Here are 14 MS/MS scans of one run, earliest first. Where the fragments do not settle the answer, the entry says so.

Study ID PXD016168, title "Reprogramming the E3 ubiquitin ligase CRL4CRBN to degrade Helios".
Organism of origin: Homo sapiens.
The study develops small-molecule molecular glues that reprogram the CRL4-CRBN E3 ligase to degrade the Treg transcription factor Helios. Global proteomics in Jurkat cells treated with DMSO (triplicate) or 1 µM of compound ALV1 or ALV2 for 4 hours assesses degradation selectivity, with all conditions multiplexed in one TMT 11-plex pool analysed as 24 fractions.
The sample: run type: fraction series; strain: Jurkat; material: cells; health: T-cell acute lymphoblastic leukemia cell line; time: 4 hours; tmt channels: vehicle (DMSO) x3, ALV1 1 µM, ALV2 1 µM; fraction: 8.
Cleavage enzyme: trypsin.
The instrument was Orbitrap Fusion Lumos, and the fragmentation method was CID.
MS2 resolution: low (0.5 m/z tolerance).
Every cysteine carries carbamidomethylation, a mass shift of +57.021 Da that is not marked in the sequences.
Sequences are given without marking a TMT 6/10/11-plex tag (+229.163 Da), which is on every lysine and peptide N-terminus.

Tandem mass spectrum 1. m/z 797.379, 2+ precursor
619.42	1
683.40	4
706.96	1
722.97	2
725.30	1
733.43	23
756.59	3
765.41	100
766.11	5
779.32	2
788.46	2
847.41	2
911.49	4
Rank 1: QM[+15.9949]YQDCM[+15.9949]K (confidence 60%)
Observed mass: 1592.743 Da
Assigned peaks: {"683.40": "y3+", "911.49": "b5+"}

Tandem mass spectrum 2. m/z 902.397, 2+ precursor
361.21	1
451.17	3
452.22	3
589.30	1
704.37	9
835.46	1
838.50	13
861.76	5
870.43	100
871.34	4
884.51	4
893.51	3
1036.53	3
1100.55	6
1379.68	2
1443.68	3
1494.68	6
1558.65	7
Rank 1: CAQDYNM[+15.9949]LSDDAR (confidence 90%)
Intensity explained: 14%
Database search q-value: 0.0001
Observed mass: 1802.779 Da
Order not fixed by the main ion series: C1-Q3, Y5-D10, A12-R13
Assigned peaks: {"361.21": "y3+", "589.30": "b3+", "704.37": "b4+", "893.51": "prec-H2O++", "1443.68": "b10+", "1558.65": "b11+"}

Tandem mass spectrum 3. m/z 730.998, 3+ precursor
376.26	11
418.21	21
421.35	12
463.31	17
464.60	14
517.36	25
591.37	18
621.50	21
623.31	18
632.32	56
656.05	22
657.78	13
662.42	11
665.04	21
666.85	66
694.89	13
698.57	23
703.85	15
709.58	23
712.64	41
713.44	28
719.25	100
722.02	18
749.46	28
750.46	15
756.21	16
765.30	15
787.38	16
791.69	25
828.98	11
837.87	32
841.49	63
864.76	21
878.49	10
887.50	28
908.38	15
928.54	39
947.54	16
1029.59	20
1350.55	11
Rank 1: M[+15.9949]CSYCSQTSPNLVENR (confidence 99%)
Intensity explained: 48%
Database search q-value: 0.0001
Observed mass: 2189.972 Da
Order not fixed by the main ion series: C2-Y4, S6-Q7, P10-L12, E14-R16
Assigned peaks: {"418.21": "y3+", "421.35": "y7++", "464.60": "y8++", "517.36": "y4+", "623.31": "y11++ or b8-H2O++", "632.32": "b8++", "666.85": "b9-H2O++", "787.38": "b4+", "828.98": "b12-H2O++", "837.87": "b12++", "841.49": "y7+", "878.49": "b13-H2O++", "887.50": "b13++", "908.38": "y15++", "928.54": "y8+", "947.54": "b5+", "1029.59": "y9+", "1350.55": "b9+"}

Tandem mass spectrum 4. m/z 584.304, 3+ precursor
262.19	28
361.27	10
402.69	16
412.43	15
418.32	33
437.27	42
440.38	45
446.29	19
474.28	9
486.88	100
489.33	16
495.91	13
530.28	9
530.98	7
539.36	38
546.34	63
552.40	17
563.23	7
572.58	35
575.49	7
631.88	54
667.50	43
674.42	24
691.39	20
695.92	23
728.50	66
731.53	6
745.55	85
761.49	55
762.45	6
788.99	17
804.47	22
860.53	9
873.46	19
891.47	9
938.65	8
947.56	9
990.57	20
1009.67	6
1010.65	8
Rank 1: DMSQISVSQGAGVSR (confidence 99%)
Intensity explained: 74%
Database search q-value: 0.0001
Observed mass: 1749.890 Da
Order not fixed by the main ion series: D1-S3
Assigned peaks: {"262.19": "y2+", "361.27": "y3+", "418.32": "y4+", "446.29": "b6++", "474.28": "y10++", "486.88": "b7-H2O++", "489.33": "y5+", "495.91": "b7++", "530.28": "b8-H2O++", "530.98": "y11++", "539.36": "b8++", "546.34": "y6+", "563.23": "b3+", "631.88": "b10++", "667.50": "b11++", "674.42": "y7+", "691.39": "b4+", "695.92": "b12++", "745.55": "b13++", "761.49": "y8+", "762.45": "y8+ isotope", "788.99": "b14++", "804.47": "b5+", "860.53": "y9+", "873.46": "b6-H2O+", "891.47": "b6+", "947.56": "y10+", "990.57": "b7+"}

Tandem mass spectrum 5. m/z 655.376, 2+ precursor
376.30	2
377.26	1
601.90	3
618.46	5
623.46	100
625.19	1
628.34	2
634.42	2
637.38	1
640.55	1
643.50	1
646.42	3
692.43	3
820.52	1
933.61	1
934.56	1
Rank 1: M[+15.9949]ISDIEK (confidence 90%)
Intensity explained: 11%
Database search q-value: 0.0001
Observed mass: 1308.737 Da
Order not fixed by the main ion series: M1-D4, I5-E6
Assigned peaks: {"376.30": "y1+", "618.46": "y3+", "646.42": "prec-H2O++", "692.43": "b4+", "934.56": "b6+"}

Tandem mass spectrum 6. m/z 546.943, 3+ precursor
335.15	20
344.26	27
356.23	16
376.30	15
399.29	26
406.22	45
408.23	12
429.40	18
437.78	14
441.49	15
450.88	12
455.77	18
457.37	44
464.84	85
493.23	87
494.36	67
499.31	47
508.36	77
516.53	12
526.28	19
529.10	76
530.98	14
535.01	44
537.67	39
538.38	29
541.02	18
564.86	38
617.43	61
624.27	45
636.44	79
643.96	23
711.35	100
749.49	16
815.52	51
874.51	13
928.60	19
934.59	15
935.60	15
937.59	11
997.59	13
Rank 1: QIEGTGISMSACR (confidence 99%)
Intensity explained: 59%
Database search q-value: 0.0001
Observed mass: 1637.807 Da
Order not fixed by the main ion series: Q1-T5, C12-R13
Assigned peaks: {"335.15": "y2+", "356.23": "y6++", "399.29": "b6-H2O++", "406.22": "y3+", "408.23": "b6++", "441.49": "y8++", "455.77": "b7-H2O++", "464.84": "b7++", "493.23": "y4+", "499.31": "b8-H2O++", "508.36": "b8++", "541.02": "prec-H2O+++", "564.86": "b9-H2O++", "617.43": "b10++", "624.27": "y5+", "643.96": "b11-H2O++", "711.35": "y6+", "815.52": "b6+", "928.60": "b7+", "997.59": "b8-H2O+"}

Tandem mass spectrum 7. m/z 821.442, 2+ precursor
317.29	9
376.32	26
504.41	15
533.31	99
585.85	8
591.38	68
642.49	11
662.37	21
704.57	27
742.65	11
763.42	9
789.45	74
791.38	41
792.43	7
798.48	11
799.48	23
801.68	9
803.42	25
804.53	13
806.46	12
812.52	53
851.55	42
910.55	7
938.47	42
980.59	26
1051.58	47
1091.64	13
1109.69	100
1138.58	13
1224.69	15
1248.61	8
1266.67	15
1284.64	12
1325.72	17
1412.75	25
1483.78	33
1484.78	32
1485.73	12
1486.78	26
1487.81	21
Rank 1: STDEEFISQK (confidence 99%)
Intensity explained: 67%
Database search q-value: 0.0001
Observed mass: 1640.869 Da
Order not fixed by the main ion series: none
Assigned peaks: {"317.29": "b1+", "376.32": "y1+", "504.41": "y2+", "533.31": "b3+", "591.38": "y3+", "662.37": "b4+", "704.57": "y4+", "763.42": "a5+", "791.38": "b5+", "792.43": "b5+ isotope", "812.52": "prec-H2O++", "851.55": "y5+", "910.55": "a6+", "938.47": "b6+", "980.59": "y6+", "1051.58": "b7+", "1091.64": "y7-H2O+", "1109.69": "y7+", "1138.58": "b8+", "1224.69": "y8+", "1248.61": "b9-H2O+", "1266.67": "b9+", "1325.72": "y9+"}

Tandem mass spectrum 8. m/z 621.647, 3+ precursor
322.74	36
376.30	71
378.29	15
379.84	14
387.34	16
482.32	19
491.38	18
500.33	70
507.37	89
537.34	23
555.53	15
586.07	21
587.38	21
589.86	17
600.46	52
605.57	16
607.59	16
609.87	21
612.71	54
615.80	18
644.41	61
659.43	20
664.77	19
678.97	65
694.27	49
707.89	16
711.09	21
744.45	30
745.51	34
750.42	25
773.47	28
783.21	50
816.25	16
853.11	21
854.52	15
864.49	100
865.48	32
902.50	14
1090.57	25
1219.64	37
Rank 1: WNGYNPEEHMK (confidence 99%)
Intensity explained: 58%
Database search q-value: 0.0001
Observed mass: 1861.919 Da
Order not fixed by the main ion series: W1-G3
Assigned peaks: {"322.74": "y3++", "376.30": "y1+", "387.34": "y4++", "491.38": "y6-H2O++", "500.33": "y6++", "507.37": "y2+", "587.38": "b3+", "615.80": "prec-H2O+++", "644.41": "y3+", "678.97": "b9++", "744.45": "b10++", "750.42": "b4+", "773.47": "y4+", "864.49": "b5+", "865.48": "b5+ isotope", "902.50": "y5+", "1090.57": "b7+", "1219.64": "b8+"}

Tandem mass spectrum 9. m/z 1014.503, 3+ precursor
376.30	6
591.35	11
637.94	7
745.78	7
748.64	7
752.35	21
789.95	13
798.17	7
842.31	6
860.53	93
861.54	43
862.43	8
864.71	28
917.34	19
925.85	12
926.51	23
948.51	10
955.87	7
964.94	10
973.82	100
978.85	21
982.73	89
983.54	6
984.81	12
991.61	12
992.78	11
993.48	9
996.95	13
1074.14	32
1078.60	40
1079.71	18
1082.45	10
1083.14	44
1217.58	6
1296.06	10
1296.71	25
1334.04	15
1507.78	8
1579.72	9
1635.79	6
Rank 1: SCSSTPVGNESTAAGNTISMPTASGAK (confidence 90%)
Intensity explained: 62%
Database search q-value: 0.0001
Observed mass: 3040.487 Da
Order not fixed by the main ion series: S1-T5, P6-V7, G8-A13, N16-T17, P21-A23, S24-A26
Assigned peaks: {"376.30": "y1+", "591.35": "y4+", "637.94": "y11-H2O++", "752.35": "b5+", "789.95": "b14++", "860.53": "y7+", "861.54": "y7+ isotope", "925.85": "b17++", "948.51": "b7+", "973.82": "b18-H2O++", "982.73": "b18++", "991.61": "y8+", "1078.60": "y9+", "1079.71": "y9+ isotope", "1082.45": "b20-H2O++", "1334.04": "b26++", "1507.78": "b13+", "1635.79": "b15+"}

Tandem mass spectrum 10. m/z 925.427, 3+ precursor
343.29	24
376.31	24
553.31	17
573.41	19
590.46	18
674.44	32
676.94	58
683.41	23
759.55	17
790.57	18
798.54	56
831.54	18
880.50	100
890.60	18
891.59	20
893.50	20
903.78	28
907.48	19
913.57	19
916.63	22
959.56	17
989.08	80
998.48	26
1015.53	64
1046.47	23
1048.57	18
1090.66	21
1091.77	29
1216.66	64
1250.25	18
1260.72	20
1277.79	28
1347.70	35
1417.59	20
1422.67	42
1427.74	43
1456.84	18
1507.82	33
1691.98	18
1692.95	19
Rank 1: LPQDDDRPADEYDQPWEWNR (confidence 90%)
Intensity explained: 49%
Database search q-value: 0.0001
Observed mass: 2773.259 Da
Order not fixed by the main ion series: P2-D4, R7-D10, E11-D13, Q14-P15, W16-R20
Assigned peaks: {"343.29": "b1+", "676.94": "b10++", "683.41": "b4+", "790.57": "y5+", "798.54": "b5+", "880.50": "b13++", "913.57": "b6+", "989.08": "y15++", "998.48": "y7-NH3+", "1015.53": "y7+", "1046.47": "y16++", "1216.66": "y19++", "1422.67": "y10+"}

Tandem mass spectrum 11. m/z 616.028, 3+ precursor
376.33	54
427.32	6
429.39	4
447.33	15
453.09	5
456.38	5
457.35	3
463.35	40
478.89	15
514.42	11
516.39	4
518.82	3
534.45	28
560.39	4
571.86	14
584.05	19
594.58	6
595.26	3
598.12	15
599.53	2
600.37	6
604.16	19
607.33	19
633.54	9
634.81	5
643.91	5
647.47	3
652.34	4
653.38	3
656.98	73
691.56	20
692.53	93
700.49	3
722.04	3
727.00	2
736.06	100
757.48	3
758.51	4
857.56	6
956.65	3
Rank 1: TLENAVVADAVASK (confidence 99%)
Intensity explained: 72%
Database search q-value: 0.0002
Observed mass: 1845.062 Da
Order not fixed by the main ion series: T1-V6, D9-A10
Assigned peaks: {"376.33": "y1+", "463.35": "y2+", "478.89": "b7++", "514.42": "b8++", "516.39": "y3-H2O+", "534.45": "y3+", "607.33": "b10++", "633.54": "y4+", "656.98": "b11++", "692.53": "b12++", "727.00": "b13-H2O++", "736.06": "b13++", "857.56": "b6+", "956.65": "b7+"}

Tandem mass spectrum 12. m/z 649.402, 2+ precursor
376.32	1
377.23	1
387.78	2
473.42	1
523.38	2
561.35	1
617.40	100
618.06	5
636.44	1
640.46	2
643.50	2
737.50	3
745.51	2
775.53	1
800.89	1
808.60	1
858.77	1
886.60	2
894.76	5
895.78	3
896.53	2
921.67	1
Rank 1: M[+15.9949]LATLFK (confidence 90%)
Intensity explained: 8%
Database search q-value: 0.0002
Observed mass: 1296.789 Da
Order not fixed by the main ion series: M1-A3
Assigned peaks: {"376.32": "y1+", "523.38": "y2+", "636.44": "y3+", "640.46": "prec-H2O++", "737.50": "y4+", "775.53": "b5+"}

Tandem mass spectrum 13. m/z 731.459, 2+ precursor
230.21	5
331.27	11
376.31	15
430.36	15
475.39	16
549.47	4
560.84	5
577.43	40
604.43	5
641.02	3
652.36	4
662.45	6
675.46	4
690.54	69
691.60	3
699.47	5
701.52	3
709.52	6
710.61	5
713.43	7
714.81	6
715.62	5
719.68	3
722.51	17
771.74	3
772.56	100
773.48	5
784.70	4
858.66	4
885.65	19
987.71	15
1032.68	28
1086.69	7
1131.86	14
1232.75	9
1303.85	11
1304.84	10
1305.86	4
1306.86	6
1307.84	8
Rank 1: TVFLPAEVK (confidence 99%)
Intensity explained: 78%
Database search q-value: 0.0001
Observed mass: 1460.903 Da
Order not fixed by the main ion series: none
Assigned peaks: {"331.27": "b1+", "376.31": "y1+", "430.36": "b2+", "475.39": "y2+", "549.47": "a3+", "577.43": "b3+", "604.43": "y3+", "662.45": "a4+", "675.46": "y4+", "690.54": "b4+", "691.60": "b4+ isotope", "722.51": "prec-H2O++", "772.56": "y5+", "773.48": "y5+ isotope", "858.66": "b6+", "885.65": "y6+", "987.71": "b7+", "1032.68": "y7+", "1086.69": "b8+", "1131.86": "y8+"}

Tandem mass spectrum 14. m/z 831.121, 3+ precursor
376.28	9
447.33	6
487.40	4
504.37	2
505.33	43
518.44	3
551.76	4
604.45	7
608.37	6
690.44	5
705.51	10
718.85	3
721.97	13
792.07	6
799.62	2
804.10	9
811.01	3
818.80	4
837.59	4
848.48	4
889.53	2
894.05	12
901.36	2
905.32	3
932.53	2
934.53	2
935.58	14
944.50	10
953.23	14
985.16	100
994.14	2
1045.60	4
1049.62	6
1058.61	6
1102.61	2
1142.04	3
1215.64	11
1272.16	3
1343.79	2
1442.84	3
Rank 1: ANTDTAELGIQVCALTVEK (confidence 99%)
Intensity explained: 79%
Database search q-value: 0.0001
Observed mass: 2490.341 Da
Order not fixed by the main ion series: A1-E7
Assigned peaks: {"376.28": "y1+", "487.40": "y2-H2O+", "505.33": "y2+", "551.76": "b9++", "604.45": "y3+", "608.37": "b10++", "705.51": "y4+", "721.97": "b12++", "837.59": "b14++", "889.53": "y6+", "894.05": "b15++", "932.53": "b7+", "935.58": "b16-H2O++", "944.50": "b16++", "985.16": "b17-H2O++", "994.14": "b17++", "1045.60": "b8+", "1049.62": "y7+", "1058.61": "b18++", "1102.61": "b9+", "1215.64": "b10+", "1343.79": "b11+", "1442.84": "b12+"}